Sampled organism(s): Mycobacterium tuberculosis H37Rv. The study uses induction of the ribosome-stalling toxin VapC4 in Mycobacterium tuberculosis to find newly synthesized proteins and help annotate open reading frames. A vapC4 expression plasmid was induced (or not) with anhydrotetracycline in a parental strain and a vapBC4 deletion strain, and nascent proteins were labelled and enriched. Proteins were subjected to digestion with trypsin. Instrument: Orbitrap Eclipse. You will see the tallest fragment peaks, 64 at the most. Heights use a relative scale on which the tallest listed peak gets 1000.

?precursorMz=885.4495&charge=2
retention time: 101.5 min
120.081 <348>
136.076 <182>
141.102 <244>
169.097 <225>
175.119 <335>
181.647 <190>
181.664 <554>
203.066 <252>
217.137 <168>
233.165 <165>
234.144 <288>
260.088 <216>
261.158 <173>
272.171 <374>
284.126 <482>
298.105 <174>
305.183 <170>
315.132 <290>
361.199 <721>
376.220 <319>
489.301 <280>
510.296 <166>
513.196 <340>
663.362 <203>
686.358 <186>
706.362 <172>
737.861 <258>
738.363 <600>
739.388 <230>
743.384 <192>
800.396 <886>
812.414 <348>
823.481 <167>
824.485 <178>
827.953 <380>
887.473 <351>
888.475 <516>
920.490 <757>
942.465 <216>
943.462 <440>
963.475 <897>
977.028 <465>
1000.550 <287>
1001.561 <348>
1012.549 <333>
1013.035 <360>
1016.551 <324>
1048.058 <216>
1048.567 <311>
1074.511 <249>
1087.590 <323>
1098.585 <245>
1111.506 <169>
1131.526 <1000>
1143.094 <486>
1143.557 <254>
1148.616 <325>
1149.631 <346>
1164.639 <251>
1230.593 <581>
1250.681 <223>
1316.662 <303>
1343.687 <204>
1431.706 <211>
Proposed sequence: GLPADGGDAMPWLIASAK - 0.90
PTMs: none
Chemical formula: C79H124N20O24S
Calculated mass: 1768.8818 Da
Precursor error: +1.5 ppm
Explained intensity: 13%
Bond coverage: 8 of 17
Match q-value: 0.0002
Protein match: Bifunctional aminodeoxychorismate lyase / D-amino acid transaminase (Rv0812, Q79FW0)
Position in protein: 132-149
Species: Mycobacterium tuberculosis
Neutral mass: 1768.884 Da
Residues the ladder does not order: G1-L2, P3-A4, G6-D8, M10-L13, S16-K18
Assigned peaks:
m/z 305.183: y3 +SAK
m/z 376.220: y4 +A
m/z 489.301: y5 +I
m/z 1016.551: y9
m/z 1087.590: y10 +A
m/z 1316.662: y13 +GGD
m/z 1431.706: y14 +D
m/z 800.396: y16^2 +PA